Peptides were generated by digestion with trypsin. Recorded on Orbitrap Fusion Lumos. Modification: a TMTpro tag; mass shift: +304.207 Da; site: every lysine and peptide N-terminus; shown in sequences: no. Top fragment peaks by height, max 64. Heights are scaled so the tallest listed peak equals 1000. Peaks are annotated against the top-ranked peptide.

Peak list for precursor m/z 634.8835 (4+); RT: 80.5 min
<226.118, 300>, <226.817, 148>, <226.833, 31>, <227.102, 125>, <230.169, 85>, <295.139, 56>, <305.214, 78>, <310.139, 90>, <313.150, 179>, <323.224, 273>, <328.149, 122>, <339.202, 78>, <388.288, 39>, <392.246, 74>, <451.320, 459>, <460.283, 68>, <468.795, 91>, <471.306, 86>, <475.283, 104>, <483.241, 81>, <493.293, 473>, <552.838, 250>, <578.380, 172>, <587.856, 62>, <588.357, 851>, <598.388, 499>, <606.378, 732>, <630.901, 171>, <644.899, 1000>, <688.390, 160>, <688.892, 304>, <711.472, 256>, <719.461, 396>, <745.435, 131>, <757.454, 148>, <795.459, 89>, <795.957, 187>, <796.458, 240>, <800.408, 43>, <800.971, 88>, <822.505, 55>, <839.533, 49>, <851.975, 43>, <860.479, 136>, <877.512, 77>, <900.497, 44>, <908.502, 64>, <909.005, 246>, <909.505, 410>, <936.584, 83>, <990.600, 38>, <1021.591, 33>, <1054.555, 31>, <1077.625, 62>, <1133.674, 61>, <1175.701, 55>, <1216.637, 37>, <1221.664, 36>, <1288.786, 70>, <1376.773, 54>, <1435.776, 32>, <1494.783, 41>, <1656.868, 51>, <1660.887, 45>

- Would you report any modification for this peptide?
  Modifications to report: none.

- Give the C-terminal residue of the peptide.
  Residue: lysine (K).

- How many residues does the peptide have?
  14 residues in total.

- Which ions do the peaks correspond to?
  y1 (451.320); y2 (598.388); y3 (711.472); y4 (839.533); y5 (936.584); y5²⁺ (468.795); b3²⁺ (471.306); b4²⁺ (552.838); b5 (1175.701); b5²⁺ (588.357); b6 (1288.786); b6²⁺ (644.899); b8²⁺ (757.454); b9²⁺ (800.971); y4-NH3 (822.505); y5-NH3²⁺ (460.283); internal PQS-H2O (295.139); internal PQS (313.150); internal LPQ (339.202); tag ion (305.214)

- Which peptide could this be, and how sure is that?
  GKFYALPQSPQLFK
How sure: almost certain

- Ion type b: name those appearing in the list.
  b3, b4, b5, b6, b8 and b9.

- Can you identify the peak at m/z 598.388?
  m/z 598.388: y2, the last 2 residues (FK), charge 1+.

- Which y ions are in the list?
  y1, y2, y3, y4 and y5.